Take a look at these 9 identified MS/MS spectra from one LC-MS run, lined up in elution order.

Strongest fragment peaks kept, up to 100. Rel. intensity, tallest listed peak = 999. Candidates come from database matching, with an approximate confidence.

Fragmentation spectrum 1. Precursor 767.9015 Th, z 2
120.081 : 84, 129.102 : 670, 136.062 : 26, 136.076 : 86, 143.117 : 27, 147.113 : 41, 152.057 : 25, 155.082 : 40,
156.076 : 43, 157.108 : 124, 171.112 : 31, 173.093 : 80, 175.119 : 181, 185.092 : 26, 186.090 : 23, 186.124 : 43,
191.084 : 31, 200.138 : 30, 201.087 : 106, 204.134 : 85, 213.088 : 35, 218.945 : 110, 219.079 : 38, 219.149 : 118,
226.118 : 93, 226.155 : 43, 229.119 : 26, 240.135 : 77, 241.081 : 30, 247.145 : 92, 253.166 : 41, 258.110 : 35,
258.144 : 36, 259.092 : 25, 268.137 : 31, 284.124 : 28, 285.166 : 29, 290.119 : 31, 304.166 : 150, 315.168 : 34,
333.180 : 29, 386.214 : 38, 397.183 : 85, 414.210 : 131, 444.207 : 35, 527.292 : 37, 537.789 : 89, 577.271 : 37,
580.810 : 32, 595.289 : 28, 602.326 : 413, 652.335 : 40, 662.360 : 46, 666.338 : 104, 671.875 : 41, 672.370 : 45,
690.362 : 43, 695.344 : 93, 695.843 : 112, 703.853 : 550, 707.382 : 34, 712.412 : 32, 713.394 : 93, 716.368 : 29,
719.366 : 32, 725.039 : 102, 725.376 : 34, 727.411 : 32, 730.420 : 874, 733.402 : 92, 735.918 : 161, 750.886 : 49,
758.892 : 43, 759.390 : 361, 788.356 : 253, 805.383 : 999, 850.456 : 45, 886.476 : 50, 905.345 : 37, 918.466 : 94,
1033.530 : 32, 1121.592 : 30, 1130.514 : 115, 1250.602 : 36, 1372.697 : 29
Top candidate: RQEYIDLRQEGK, 99%
Identified fragments: 147.113 [y1 +K], 204.134 [y2 +G], 333.180 [y3 +E], 730.420 [y6 +LRQ], 1121.592 [y9 +YID], 285.166 [b2 +RQ], 414.210 [b3 +E], 577.271 [b4 +Y], 690.362 [b5 +I], 805.383 [b6 +D], 918.466 [b7 +L], 537.789 [b8 2+ +R], 666.338 [b10 2+ +QE], 129.102 [y1-H2O], 186.124 [y2-H2O], 315.168 [y3-H2O], 444.207 [y4-NH3], 712.412 [y6-H2O], 713.394 [y6-NH3], 268.137 [b2-NH3], 397.183 [b3-NH3], 788.356 [b6-NH3], 386.214 [a3], 662.360 [a5], 758.892 [p-H2O 2+], 759.390 [p-NH3 2+], 229.119 [int. ID], 258.110 [int. QE], 527.292 [int. LRQE], 136.076 [immonium Y]

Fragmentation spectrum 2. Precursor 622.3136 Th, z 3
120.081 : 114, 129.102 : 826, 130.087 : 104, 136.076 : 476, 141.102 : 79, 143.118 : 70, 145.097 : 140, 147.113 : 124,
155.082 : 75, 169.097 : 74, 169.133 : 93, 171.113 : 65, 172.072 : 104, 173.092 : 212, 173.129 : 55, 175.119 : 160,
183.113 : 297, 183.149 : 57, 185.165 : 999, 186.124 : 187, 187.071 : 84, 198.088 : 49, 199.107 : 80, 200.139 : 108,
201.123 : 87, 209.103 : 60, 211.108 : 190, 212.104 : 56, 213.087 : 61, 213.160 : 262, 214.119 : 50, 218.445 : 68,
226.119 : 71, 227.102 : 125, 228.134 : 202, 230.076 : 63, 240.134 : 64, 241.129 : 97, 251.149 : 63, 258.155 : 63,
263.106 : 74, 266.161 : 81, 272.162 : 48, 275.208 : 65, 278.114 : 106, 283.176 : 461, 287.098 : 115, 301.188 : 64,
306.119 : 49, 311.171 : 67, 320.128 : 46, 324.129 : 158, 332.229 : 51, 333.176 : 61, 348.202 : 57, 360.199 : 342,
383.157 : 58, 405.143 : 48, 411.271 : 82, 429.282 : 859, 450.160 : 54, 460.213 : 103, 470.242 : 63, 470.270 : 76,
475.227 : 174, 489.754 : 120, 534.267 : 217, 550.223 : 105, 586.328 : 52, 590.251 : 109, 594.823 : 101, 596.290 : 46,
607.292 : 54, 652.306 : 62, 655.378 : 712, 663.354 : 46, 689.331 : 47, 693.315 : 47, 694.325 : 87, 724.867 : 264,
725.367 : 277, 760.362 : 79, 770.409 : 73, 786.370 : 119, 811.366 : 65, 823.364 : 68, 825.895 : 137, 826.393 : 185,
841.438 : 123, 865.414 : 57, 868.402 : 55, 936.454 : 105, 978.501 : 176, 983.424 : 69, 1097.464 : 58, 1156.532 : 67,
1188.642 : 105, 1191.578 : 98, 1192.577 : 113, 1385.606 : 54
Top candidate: LNGDYNPLHADPEPGKK, 99%
Identified fragments: 147.113 [y1 +K], 275.208 [y2 +K], 332.229 [y3 +G], 429.282 [y4 +P], 655.378 [y6 +PE], 770.409 [y7 +D], 841.438 [y8 +A], 978.501 [y9 +H], 489.754 [y9 2+], 1188.642 [y11 +PL], 594.823 [y11 2+], 228.134 [b2 +LN], 129.102 [y1-H2O], 130.087 [y1-NH3], 411.271 [y4-H2O], 724.867 [y13-NH3 2+], 211.108 [b2-NH3], 383.157 [b4-NH3], 200.139 [a2], 283.176 [int. PGK], 287.098 [int. NGD], 324.129 [int. HAD], 348.202 [int. PLH], 450.160 [int. NGDY], 534.267 [int. PLHAD], 136.076 [immonium Y], 725.367 [y13-NH3 2+ 13C]

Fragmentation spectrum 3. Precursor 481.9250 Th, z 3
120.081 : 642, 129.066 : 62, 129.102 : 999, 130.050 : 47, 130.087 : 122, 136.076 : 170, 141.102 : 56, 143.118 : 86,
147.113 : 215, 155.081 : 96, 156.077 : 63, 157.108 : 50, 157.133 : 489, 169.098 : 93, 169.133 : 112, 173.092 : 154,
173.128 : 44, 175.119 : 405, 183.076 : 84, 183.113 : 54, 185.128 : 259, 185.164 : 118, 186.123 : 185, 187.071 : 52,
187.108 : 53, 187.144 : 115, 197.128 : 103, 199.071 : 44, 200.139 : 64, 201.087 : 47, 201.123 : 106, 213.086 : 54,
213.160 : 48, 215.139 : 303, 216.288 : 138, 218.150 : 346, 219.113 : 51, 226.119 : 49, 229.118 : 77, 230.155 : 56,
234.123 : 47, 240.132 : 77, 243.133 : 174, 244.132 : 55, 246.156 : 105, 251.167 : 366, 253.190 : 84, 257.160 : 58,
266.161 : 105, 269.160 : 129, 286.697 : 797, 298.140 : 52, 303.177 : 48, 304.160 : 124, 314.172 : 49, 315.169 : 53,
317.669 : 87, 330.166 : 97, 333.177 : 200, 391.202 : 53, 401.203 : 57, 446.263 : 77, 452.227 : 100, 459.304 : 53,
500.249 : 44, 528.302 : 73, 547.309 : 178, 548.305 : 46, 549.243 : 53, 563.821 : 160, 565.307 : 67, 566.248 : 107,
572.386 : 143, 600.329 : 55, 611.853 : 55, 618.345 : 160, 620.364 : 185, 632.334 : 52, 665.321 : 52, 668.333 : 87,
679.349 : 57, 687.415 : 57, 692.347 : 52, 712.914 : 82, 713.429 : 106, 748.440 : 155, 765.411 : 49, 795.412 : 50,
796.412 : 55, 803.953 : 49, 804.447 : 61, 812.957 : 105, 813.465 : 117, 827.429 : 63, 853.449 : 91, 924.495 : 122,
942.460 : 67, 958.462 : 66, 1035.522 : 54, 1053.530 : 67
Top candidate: HKGEINFATIDAK, 99%
Identified fragments: 147.113 [y1 +K], 218.150 [y2 +A], 333.177 [y3 +D], 446.263 [y4 +I], 547.309 [y5 +T], 618.345 [y6 +A], 765.411 [y7 +F], 266.161 [b2 +HK], 452.227 [b4 +GE], 565.307 [b5 +I], 679.349 [b6 +N], 129.102 [y1-H2O], 130.087 [y1-NH3], 200.139 [y2-H2O], 201.123 [y2-NH3], 315.169 [y3-H2O], 600.329 [y6-H2O], 330.166 [int. TID], 401.203 [int. ATID], 120.081 [immonium F]

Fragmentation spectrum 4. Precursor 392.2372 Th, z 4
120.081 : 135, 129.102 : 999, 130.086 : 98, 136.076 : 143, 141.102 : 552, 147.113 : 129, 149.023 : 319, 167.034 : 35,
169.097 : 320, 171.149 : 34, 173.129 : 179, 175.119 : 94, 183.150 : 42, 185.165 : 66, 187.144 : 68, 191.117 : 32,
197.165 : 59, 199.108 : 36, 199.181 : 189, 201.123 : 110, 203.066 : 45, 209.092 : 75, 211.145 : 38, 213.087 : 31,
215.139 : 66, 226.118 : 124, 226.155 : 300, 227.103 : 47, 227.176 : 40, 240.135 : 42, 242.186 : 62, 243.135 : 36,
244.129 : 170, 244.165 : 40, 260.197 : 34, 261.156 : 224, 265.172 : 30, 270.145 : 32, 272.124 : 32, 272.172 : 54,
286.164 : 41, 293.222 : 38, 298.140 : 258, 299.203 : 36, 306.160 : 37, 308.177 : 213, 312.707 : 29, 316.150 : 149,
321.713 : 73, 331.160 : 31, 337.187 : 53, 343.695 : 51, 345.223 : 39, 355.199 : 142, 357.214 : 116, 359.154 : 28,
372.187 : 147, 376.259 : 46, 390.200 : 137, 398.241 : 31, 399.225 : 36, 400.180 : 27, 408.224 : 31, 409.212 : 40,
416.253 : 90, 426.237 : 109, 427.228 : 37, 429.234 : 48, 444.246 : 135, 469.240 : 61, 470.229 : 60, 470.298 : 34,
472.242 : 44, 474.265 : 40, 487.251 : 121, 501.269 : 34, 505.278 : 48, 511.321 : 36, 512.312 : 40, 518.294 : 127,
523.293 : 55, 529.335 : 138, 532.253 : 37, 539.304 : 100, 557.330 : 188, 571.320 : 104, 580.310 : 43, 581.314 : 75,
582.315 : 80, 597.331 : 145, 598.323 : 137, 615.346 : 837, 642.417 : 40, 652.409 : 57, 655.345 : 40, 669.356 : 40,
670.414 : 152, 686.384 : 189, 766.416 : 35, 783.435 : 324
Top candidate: ILKDSLLPAPKENK, 99%
Identified fragments: 147.113 [y1 +K], 261.156 [y2 +N], 390.200 [y3 +E], 518.294 [y4 +K], 615.346 [y5 +P], 308.177 [y5 2+], 686.384 [y6 +A], 343.695 [y6 2+], 783.435 [y7 +P], 227.176 [b2 +IL], 470.298 [b4 +KD], 557.330 [b5 +S], 670.414 [b6 +L], 129.102 [y1-H2O], 130.086 [y1-NH3], 244.129 [y2-NH3], 372.187 [y3-H2O], 501.269 [y4-NH3], 597.331 [y5-H2O], 598.323 [y5-NH3], 669.356 [y6-NH3], 766.416 [y7-NH3], 652.409 [b6-H2O], 199.181 [a2], 529.335 [a5], 642.417 [a6], 298.140 [int. DSL-H2O], 316.150 [int. DSL], 331.160 [int. KDS], 337.187 [int. PKE-H2O], 355.199 [int. PKE], 357.214 [int. LKD], 426.237 [int. APKE], 429.234 [int. DSLL], 444.246 [int. LKDS], 469.240 [int. PKEN]

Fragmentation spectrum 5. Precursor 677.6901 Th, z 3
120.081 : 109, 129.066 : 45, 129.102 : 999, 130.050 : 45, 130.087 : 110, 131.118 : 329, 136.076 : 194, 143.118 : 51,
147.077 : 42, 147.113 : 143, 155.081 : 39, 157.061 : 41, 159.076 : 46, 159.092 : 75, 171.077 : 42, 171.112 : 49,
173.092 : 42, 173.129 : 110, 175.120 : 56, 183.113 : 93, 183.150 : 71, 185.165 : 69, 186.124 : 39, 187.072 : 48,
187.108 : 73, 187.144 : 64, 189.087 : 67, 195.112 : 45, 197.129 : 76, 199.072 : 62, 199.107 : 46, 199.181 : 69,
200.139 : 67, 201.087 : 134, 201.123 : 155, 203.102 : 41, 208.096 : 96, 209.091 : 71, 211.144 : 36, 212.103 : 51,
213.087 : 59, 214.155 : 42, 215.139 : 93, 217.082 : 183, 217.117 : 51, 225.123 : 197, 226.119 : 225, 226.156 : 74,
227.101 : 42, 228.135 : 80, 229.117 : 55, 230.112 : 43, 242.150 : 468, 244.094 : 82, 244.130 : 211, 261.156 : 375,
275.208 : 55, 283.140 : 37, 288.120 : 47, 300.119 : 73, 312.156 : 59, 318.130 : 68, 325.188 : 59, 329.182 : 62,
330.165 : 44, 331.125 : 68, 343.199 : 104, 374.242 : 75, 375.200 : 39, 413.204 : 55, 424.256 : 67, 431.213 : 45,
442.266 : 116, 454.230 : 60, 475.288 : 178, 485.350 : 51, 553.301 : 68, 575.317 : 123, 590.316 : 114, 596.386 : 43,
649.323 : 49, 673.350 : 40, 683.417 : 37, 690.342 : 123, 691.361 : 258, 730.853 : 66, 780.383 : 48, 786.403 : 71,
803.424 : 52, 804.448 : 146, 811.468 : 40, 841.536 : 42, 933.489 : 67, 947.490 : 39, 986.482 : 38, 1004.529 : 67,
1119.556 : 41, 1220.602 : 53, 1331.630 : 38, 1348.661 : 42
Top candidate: LQVDKVQTDAELTDTINK, 99%
Identified fragments: 147.113 [y1 +K], 261.156 [y2 +N], 374.242 [y3 +I], 475.288 [y4 +T], 590.316 [y5 +D], 691.361 [y6 +T], 804.448 [y7 +L], 933.489 [y8 +E], 1004.529 [y9 +A], 1119.556 [y10 +D], 1220.602 [y11 +T], 1348.661 [y12 +Q], 242.150 [b2 +LQ], 811.468 [b7], 129.102 [y1-H2O], 130.087 [y1-NH3], 244.130 [y2-NH3], 673.350 [y6-H2O], 1331.630 [y12-NH3], 225.123 [b2-NH3], 214.155 [a2], 288.120 [int. TDA], 300.119 [int. TDT-H2O], 312.156 [int. LTD-H2O], 318.130 [int. TDT], 329.182 [int. VQT], 330.165 [int. LTD], 343.199 [int. VDK], 431.213 [int. LTDT], 442.266 [int. VDKV]

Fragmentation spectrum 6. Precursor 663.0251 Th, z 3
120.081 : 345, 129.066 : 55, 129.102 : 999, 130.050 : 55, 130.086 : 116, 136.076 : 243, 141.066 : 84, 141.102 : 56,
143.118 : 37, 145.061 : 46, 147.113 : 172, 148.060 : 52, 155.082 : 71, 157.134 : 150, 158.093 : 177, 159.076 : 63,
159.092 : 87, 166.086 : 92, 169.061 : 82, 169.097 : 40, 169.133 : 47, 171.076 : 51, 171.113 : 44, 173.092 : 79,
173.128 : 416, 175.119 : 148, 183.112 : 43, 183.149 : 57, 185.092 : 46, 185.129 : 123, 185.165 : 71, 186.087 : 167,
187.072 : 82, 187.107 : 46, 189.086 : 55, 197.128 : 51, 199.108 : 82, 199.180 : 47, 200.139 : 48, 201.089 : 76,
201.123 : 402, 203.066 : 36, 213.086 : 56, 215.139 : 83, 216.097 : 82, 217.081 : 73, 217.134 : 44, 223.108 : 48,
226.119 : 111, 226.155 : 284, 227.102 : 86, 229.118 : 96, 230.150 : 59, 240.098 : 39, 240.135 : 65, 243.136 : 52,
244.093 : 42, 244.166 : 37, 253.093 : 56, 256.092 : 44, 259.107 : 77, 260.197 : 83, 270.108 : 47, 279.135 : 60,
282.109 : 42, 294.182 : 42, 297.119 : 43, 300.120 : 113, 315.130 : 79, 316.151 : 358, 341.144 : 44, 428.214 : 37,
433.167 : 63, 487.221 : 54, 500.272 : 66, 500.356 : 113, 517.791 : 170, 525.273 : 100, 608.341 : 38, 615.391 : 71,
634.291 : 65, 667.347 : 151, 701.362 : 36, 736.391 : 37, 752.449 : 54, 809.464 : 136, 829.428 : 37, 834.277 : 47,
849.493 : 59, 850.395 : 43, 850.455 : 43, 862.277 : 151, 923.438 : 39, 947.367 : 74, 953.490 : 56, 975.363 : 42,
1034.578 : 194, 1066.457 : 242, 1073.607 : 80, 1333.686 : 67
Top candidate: SIDIPKPSDPQGHDILVR, 99%
Identified fragments: 175.119 [y1 +R], 500.356 [y4 +ILV], 752.449 [y6 +HD], 809.464 [y7 +G], 1034.578 [y9 +PQ], 517.791 [y9 2+], 1333.686 [y12 +PSD], 667.347 [y12 2+], 201.123 [b2 +SI], 316.151 [b3 +D], 953.490 [b9], 158.093 [y1-NH3], 183.112 [b2-H2O], 173.128 [a2], 282.109 [int. PSD-H2O], 300.120 [int. PSD], 341.144 [int. DPQ], 428.214 [int. KPSD]

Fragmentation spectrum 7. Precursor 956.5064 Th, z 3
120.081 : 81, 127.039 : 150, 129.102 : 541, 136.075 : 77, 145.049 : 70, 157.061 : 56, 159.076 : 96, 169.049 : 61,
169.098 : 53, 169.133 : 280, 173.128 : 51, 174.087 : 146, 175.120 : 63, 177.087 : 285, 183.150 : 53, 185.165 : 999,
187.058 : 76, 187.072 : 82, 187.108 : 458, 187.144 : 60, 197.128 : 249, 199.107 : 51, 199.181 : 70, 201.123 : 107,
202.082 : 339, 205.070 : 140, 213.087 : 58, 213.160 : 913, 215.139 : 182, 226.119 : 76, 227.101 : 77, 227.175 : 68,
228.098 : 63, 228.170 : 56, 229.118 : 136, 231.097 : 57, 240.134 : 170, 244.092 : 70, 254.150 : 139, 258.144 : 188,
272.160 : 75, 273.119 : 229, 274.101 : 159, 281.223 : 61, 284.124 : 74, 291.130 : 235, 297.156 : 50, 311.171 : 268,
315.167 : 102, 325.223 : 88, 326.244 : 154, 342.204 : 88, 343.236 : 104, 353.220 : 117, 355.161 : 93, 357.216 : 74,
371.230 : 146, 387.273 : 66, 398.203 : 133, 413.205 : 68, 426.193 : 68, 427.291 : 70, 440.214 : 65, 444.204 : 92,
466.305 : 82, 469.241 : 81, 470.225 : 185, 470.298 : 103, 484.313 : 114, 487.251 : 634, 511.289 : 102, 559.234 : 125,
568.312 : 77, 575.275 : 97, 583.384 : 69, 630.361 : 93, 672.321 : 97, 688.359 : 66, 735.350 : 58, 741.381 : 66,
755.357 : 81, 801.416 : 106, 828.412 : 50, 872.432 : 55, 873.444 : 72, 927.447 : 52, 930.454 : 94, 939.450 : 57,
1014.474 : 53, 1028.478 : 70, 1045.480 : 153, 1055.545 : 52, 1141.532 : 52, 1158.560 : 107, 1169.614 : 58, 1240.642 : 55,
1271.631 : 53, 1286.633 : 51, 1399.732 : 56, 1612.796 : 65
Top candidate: VILTGVGEGPVKTEESLIDEKGEPVNSA, 90%
Identified fragments: 177.087 [y2 +SA], 291.130 [y3 +N], 487.251 [y5 +PV], 801.416 [y8 +KGE], 930.454 [y9 +E], 1045.480 [y10 +D], 1158.560 [y11 +I], 213.160 [b2 +VI], 326.244 [b3 +L], 427.291 [b4 +T], 484.313 [b5 +G], 583.384 [b6 +V], 159.076 [y2-H2O], 273.119 [y3-H2O], 274.101 [y3-NH3], 469.241 [y5-H2O], 470.225 [y5-NH3], 1141.532 [y11-NH3], 466.305 [b5-H2O], 185.165 [a2], 240.134 [int. TGV-H2O], 244.092 [int. GEG], 254.150 [int. GPV], 258.144 [int. TGV], 272.160 [int. LTG], 284.124 [int. EGP], 297.156 [int. EKG-H2O], 311.171 [int. PVN], 315.167 [int. EKG], 325.223 [int. PVK], 342.204 [int. LID], 371.230 [int. LTGV], 398.203 [int. PVNS], 440.214 [int. EPVN]

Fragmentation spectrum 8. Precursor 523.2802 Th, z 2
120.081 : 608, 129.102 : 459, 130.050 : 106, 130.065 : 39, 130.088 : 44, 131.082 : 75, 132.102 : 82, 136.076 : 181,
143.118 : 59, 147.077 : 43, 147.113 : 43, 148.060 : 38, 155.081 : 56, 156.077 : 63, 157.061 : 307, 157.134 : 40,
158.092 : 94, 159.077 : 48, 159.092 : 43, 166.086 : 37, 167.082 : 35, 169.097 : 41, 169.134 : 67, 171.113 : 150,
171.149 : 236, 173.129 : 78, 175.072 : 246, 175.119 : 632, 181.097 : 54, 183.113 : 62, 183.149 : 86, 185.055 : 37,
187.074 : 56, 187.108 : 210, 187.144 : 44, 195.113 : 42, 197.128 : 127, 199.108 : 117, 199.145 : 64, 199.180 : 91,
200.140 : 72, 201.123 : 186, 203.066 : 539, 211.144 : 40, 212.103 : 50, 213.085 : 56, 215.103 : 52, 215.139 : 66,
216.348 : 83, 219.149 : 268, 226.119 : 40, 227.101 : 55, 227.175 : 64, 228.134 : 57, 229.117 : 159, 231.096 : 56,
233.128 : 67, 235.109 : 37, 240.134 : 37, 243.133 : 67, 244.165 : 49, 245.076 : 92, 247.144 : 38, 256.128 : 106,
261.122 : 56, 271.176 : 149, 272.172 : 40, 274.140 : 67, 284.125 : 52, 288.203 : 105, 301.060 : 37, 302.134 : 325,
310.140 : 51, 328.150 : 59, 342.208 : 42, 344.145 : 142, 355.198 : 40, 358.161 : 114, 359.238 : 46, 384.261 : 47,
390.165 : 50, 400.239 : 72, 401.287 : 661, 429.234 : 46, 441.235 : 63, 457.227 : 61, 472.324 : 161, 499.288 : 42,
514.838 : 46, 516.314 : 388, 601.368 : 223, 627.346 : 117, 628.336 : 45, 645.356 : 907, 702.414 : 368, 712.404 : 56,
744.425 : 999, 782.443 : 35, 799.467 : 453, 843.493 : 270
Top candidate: SDVVEDLLR, 99%
Identified fragments: 175.119 [y1 +R], 288.203 [y2 +L], 401.287 [y3 +L], 516.314 [y4 +D], 645.356 [y5 +E], 744.425 [y6 +V], 843.493 [y7 +V], 203.066 [b2 +SD], 302.134 [b3 +V], 158.092 [y1-NH3], 271.176 [y2-NH3], 384.261 [y3-NH3], 499.288 [y4-NH3], 627.346 [y5-H2O], 628.336 [y5-NH3], 185.055 [b2-H2O], 284.125 [b3-H2O], 175.072 [a2], 274.140 [a3], 171.149 [int. VV-CO], 187.108 [int. DV-CO], 199.145 [int. VV], 199.180 [int. LL-CO], 201.123 [int. VE-CO], 215.103 [int. DV], 227.175 [int. LL], 229.117 [int. VE], 245.076 [int. ED], 344.145 [int. VED], 358.161 [int. EDL], 457.227 [int. VEDL]

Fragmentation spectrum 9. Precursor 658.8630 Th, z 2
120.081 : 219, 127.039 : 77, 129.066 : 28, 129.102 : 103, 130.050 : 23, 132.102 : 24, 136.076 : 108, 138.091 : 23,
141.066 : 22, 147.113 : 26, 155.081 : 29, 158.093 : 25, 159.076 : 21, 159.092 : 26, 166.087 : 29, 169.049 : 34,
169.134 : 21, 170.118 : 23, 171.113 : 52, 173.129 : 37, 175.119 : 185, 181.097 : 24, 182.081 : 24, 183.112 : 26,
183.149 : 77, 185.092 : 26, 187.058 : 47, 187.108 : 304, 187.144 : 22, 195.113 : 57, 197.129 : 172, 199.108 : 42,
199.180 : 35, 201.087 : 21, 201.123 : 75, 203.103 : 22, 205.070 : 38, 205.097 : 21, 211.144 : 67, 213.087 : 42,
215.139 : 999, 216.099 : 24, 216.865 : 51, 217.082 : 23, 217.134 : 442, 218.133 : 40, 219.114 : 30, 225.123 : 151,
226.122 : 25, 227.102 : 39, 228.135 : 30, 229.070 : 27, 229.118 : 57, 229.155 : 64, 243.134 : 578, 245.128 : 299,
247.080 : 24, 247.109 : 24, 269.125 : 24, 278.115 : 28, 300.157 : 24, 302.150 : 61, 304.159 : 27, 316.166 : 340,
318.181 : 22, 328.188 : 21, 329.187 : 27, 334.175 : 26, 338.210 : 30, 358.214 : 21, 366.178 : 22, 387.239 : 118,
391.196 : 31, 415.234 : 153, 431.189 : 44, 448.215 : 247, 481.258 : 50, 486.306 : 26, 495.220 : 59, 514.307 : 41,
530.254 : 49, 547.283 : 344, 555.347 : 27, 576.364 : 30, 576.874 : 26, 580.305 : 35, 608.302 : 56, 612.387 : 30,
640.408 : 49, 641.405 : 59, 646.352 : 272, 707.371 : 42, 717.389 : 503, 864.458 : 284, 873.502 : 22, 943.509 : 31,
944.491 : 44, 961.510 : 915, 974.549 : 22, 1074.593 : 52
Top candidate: ELLPFAVVGSER, 99%
Identified fragments: 175.119 [y1 +R], 304.159 [y2 +E], 391.196 [y3 +S], 448.215 [y4 +G], 547.283 [y5 +V], 646.352 [y6 +V], 717.389 [y7 +A], 864.458 [y8 +F], 961.510 [y9 +P], 481.258 [y9 2+], 1074.593 [y10 +L], 243.134 [b2 +EL], 158.093 [y1-NH3], 431.189 [y4-NH3], 530.254 [y5-NH3], 944.491 [y9-NH3], 225.123 [b2-H2O], 338.210 [b3-H2O], 215.139 [a2], 171.113 [int. AV], 183.149 [int. LP-CO], 211.144 [int. LP], 217.082 [int. SE], 217.134 [int. PF-CO], 219.114 [int. FA], 245.128 [int. PF], 316.166 [int. PFA], 318.181 [int. FAV], 358.214 [int. LPF], 415.234 [int. PFAV], 120.081 [immonium F]

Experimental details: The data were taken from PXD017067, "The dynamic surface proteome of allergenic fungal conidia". Sample details: organism: Alternaria alternata; material: resting conidia. Enzyme used for proteolysis: trypsin. What were the spectra measured on? Q Exactive.